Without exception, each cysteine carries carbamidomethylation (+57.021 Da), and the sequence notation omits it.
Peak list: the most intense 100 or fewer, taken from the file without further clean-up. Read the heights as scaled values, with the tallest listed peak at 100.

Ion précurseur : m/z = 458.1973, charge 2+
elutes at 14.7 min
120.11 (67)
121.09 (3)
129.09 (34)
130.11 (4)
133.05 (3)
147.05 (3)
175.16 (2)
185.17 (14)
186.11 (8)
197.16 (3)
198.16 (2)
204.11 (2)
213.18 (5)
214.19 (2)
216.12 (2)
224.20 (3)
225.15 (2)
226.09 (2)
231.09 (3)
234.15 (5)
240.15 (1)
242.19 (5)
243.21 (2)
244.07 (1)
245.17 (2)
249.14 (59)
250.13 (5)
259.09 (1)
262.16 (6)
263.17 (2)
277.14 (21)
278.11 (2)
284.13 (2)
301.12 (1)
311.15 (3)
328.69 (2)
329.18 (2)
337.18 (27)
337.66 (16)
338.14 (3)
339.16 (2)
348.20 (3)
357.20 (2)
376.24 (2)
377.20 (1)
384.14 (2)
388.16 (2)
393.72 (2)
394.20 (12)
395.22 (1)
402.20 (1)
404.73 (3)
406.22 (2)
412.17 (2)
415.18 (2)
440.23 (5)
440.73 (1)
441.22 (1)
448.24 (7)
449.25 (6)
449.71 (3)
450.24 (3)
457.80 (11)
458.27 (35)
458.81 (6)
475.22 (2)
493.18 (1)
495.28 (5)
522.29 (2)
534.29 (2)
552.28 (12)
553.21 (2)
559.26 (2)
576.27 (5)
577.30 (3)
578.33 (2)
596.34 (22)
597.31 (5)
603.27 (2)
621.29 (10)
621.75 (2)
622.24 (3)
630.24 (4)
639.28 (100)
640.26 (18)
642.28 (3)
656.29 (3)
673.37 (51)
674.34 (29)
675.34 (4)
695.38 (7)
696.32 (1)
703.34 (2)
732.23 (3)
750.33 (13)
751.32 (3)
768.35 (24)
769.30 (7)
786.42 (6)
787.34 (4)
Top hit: FESGTCSK (very strong, 99%)
Mods: only the fixed ones; Molecular formula: C37H58N10O15S; Precursor error: -0.4 ppm; Bond coverage: 7 of 7; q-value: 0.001; Protein match: Epithelial splicing regulatory protein 1 (ESRP1, Q6NXG1); Protein positions: 210-217; Taxon: Homo sapiens; Order not shown by the fragments: none
Fragment annotation:
y1-H2O 129.09
y1 147.05
y2 234.15
a2 249.14
b2 277.14
y3 394.20
y3 isotope 395.22
y4 495.28
y5 552.28
y5 isotope 553.21
y6-H2O 621.29
y6 639.28
y6 isotope 640.26
y7-H2O 750.33
y7 768.35
b7 769.30

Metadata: The specimen is from Homo sapiens. Digestion protease: trypsin. The instrument was Orbitrap Fusion Lumos, and the fragmentation method was HCD. Fragment m/z values are accurate only to about 0.5.